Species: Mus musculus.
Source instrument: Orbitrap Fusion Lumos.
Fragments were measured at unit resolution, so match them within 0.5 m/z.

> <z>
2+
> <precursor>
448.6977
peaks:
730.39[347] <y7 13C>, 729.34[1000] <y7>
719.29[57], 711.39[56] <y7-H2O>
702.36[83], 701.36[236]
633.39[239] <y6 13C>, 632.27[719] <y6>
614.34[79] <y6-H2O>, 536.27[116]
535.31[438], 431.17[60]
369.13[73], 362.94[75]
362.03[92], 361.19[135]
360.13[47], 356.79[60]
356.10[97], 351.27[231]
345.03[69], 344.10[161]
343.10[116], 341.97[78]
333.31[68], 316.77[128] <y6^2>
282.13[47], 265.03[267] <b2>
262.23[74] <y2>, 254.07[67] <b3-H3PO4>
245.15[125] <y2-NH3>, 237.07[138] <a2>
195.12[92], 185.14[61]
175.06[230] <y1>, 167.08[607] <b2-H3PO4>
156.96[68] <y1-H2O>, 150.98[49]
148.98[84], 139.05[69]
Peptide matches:
1. S(+79.97)PSVSPSR (moderate, 65%)
2. S(+79.97)PQKNDK (very low, 25%)
Another sequence also explains some of the peaks.